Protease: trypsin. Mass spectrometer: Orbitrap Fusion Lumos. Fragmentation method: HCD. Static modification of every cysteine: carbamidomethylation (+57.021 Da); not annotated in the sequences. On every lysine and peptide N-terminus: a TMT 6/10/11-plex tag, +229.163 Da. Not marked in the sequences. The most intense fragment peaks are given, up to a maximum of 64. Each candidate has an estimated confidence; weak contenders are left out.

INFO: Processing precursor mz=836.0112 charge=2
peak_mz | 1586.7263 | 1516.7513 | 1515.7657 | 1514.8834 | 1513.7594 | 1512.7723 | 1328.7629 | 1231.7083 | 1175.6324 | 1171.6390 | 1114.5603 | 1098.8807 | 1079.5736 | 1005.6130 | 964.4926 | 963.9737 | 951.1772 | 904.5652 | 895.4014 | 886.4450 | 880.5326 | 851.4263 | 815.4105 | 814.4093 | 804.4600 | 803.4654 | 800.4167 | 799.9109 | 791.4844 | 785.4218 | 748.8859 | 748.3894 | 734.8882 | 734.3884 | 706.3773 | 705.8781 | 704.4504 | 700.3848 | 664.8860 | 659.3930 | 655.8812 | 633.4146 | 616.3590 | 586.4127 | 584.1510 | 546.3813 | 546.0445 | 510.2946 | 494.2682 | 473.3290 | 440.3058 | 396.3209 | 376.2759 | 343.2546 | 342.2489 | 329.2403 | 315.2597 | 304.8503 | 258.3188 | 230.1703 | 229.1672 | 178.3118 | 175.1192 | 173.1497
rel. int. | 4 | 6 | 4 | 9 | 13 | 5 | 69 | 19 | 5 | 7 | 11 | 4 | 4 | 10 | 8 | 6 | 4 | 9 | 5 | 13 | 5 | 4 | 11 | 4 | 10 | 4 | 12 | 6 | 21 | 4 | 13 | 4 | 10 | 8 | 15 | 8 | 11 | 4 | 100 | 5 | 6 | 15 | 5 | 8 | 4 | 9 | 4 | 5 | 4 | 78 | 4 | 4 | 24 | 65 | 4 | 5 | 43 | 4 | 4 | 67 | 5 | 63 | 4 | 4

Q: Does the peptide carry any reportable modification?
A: No reportable modification.

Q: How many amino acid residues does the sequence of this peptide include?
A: Residues: 12.

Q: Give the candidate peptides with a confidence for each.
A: LPPETLSASGLK
How sure: 0.99
Runners-up: -

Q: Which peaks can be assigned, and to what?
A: y11 2+ (664.8860); y11 (1328.7629); intact tag (230.1703); b1 (343.2546); a1 (315.2597); y1 (376.2759); y6 (791.4844); y10 (1231.7083); y4 (633.4146); y5 (704.4504); y8 (1005.6130); y3 (546.3813); y7 (904.5652); y11-H2O 2+ (655.8812); b6 (880.5326); y10 2+ (616.3590); b2 (440.3058)

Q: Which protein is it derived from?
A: Putative L-ascorbate peroxidase 6 (APX6, Q8GY91), residues 213 to 224 (shared; other genes: 1).

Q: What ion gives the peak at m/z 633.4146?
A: m/z 633.4146 is due to y4, that is, the last 4 residues (SGLK), charge 1+.

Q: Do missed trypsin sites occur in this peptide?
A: No, none.